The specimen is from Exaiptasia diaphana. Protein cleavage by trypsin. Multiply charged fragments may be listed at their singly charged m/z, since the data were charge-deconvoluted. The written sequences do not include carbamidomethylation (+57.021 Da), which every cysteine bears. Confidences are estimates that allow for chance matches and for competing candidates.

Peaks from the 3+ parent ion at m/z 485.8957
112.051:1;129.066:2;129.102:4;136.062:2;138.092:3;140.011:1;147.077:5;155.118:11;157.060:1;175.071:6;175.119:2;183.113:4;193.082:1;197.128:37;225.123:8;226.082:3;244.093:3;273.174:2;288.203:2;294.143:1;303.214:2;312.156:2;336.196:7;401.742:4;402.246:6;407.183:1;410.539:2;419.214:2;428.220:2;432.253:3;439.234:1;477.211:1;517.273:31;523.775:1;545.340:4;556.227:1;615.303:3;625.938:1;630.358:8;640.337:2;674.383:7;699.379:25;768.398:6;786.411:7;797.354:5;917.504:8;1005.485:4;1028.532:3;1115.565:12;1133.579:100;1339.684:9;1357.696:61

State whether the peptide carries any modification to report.
Yes, the peptide is modified: acetylation on the N-terminus and phosphorylation on S1.

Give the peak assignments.
303.214: y2; 432.253: y3; 545.340: y4; 273.174: y4(2+); 674.383: y5; 401.742: y6(2+); 917.504: y7; 523.775: y8(2+); 1133.579: y9; 129.102: y1-H2O; 1028.532: y8-H2O; 1115.565: y9-H2O; 225.123: b2-H3PO4; 312.156: b3-H3PO4; 556.227: b5-H3PO4; 407.183: b7-H3PO4(2+)

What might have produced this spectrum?
#1 (+42.01)-S(+79.97)ISEDKELERK (0.90)
#2 (+42.01)-SIS(+79.97)EDKELERK (0.10)
The doubt is over which residue is modified.

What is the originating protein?
EF-hand domain-containing protein (A0A913X2K3), residues 2 to 12.

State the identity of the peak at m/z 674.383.
The signal at m/z 674.383 is annotated y5: the last 5 residues (ELERK), charge 1+.